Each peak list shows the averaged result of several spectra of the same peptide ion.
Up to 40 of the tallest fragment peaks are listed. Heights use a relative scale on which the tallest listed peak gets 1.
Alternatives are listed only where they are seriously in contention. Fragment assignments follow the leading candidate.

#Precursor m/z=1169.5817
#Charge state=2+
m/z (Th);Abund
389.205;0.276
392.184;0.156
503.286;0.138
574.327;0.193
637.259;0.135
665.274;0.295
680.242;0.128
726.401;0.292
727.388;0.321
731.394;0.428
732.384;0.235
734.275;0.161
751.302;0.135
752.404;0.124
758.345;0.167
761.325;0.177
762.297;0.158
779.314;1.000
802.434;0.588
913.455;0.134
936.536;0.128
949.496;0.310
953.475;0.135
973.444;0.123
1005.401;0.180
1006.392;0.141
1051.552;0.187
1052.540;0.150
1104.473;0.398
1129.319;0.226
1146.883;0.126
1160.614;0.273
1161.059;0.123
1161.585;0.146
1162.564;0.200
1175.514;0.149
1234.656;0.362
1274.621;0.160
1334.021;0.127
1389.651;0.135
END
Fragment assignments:
389.205: y_3 +DVR
731.394: y_7
802.434: y_8 +A
949.496: y_9 +F
1234.656: y_12 +ALT
392.184: b_3 +YVE
665.274: b_6 +SDA
779.314: b_7 +N
1005.401: b_9 +PE
1104.473: b_10 +V
1175.514: b_11 +A
1389.651: b_13 +LT
762.297: b_7-NH3
1161.059: precursor-NH3^2+
1006.392: b_9 M+1
Rank 1: YVESDANPEVALTFAGTALDVR [90%]
Modifications: none
Elemental formula: C103H160N26O36
Explained intensity: 52%

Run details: The sample was obtained from Zea mays. How were the ions fragmented? By CID.